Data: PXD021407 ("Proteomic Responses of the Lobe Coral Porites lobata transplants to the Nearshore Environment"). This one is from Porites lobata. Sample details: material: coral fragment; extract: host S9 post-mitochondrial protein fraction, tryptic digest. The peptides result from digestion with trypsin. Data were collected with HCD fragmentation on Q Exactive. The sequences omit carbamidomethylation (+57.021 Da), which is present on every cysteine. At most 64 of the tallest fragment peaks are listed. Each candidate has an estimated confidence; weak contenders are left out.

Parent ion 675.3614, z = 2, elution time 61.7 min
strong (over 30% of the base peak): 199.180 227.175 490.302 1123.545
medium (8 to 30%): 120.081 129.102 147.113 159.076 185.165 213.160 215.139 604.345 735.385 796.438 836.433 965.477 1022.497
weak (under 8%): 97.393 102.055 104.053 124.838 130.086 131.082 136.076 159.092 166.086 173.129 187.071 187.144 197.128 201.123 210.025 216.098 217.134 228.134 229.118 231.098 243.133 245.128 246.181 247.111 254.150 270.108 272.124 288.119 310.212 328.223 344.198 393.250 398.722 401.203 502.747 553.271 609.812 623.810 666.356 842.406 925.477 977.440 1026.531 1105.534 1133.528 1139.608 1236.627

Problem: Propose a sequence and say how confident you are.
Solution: ILTGETMNPFVK, 0.99

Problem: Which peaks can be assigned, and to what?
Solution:
ion	m/z
imm. E	102.055
imm. M	104.053
imm. F	120.081
y1-H2O	129.102
y1-NH3	130.086
internal TG-CO	131.082
y1	147.113
internal TG	159.076
internal GE	187.071
internal LT-CO	187.144
internal LT-H2O	197.128
a2	199.180
internal LT	215.139
internal PF-CO	217.134
b2	227.175
internal ET	231.098
internal PF	245.128
y2	246.181
internal TGE-H2O	270.108
internal TGE	288.119
b3-H2O	310.212
b3	328.223
internal PFV	344.198
y3	393.250
internal LTGE	401.203
y4	490.302
y9-H2O^2+	502.747
y10-H2O^2+	553.271
y5	604.345
y11-H2O^2+	609.812
p-H2O^2+	666.356
y6	735.385
y7	836.433
b8-H2O	842.406
y8	965.477
y9	1022.497
y10-H2O	1105.534
y10	1123.545
y11	1236.627